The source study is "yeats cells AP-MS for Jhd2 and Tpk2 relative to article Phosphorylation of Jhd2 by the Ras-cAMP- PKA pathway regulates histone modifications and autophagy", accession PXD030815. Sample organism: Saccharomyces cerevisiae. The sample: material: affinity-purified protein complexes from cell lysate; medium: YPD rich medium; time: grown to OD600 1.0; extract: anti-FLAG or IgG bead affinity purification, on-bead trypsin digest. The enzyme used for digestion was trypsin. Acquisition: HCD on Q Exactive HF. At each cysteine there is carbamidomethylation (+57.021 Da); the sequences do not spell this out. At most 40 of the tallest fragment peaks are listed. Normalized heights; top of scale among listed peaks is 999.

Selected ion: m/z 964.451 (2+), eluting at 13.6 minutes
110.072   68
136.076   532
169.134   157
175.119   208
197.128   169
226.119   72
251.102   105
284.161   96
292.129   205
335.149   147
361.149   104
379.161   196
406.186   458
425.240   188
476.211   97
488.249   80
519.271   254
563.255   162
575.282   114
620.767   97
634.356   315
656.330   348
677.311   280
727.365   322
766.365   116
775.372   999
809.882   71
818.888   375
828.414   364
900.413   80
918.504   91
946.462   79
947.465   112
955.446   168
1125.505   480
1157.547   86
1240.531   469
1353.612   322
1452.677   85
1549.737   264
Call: AGYSPVLDCHTAHIACR
ID confidence: 0.99
Molecular formula: C81H126N26O25S2 | Share of listed intensity explained: 92% | Protein match: Elongation factor 1-alpha (TEF1, P02994) | Protein's organism: Saccharomyces cerevisiae | Precursor neutral mass: 1926.887 Da | Specificity: one end was not made by the enzyme | Order taken from the database: A1-G2, C9-H10
Peaks accounted for:
110.072   68 (imm. H)
136.076   532 (imm. Y)
169.134   157 (internal-PV-CO)
175.119   208 (y1)
197.128   169 (internal-PV)
226.119   72 (?)
251.102   105 (internal-YS)
284.161   96 (internal-SPV)
292.129   205 (b3)
335.149   147 (y2)
361.149   104 (b4-H2O)
379.161   196 (b4)
406.186   458 (y3)
425.240   188 (internal-PVLD)
476.211   97 (b5)
488.249   80 (?)
519.271   254 (y4)
563.255   162 (y9^2+)
575.282   114 (b6)
620.767   97 (y10^2+)
634.356   315 (?)
656.330   348 (y5)
677.311   280 (y11^2+)
727.365   322 (y6)
766.365   116 (y13-H2O^2+)
775.372   999 (y13^2+)
809.882   71 (y14-H2O^2+)
818.888   375 (y14^2+)
828.414   364 (y7)
900.413   80 (y15^2+)
918.504   91 (?)
946.462   79 (?)
947.465   112 (y8-H2O)
955.446   168 (precursor-H2O^2+)
1125.505   480 (y9)
1157.547   86 (?)
1240.531   469 (y10)
1353.612   322 (y11)
1452.677   85 (y12)
1549.737   264 (y13)